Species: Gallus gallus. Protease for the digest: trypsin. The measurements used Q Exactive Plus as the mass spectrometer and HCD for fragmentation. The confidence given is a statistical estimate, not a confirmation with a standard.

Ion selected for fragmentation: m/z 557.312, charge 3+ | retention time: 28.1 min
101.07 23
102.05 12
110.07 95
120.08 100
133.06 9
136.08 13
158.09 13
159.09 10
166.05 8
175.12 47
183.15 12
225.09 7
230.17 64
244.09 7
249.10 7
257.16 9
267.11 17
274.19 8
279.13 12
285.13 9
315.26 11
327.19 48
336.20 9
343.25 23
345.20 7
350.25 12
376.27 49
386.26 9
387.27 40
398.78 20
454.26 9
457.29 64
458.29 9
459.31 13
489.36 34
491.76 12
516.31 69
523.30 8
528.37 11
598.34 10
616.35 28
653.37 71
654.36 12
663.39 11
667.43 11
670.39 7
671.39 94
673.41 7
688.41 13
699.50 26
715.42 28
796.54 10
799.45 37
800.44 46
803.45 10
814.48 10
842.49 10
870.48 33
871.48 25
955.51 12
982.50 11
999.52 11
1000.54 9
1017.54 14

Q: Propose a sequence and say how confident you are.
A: [TMT6plex]-LNVDQAFHELVR
Probability correct: 0.99

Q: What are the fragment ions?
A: 101.07 imm(Q), 102.05 imm(E), 110.07 imm(H), 120.08 imm(F), 158.09 y1-NH3, 175.12 y1, 230.17 whole tag, 244.09 internal DQ, 249.10 internal HE-H2O, 257.16 y2-NH3, 267.11 internal HE, 274.19 y2, 285.13 internal FH, 315.26 a1, 327.19 y5++, 343.25 b1, 387.27 y3, 457.29 b2, 491.76 y8-NH3++, 516.31 y4, 528.37 a3, 653.37 y5, 654.36 b4-NH3, 671.39 b4, 799.45 b5, 800.44 y6, 842.49 a6, 870.48 b6, 871.48 y7, 1017.54 b7

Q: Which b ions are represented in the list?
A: b1, b2, b4, b5, b6 and b7.

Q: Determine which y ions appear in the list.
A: y1, y2, y3, y4, y5, y6 and y7.

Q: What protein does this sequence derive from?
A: Related RAS viral (r-ras) onco homolog (RRAS, Q5ZIW8), residues 161 to 172.

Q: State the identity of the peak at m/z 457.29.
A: Assignment for m/z 457.29: b2, i.e. the first 2 residues (LN), charge 1+.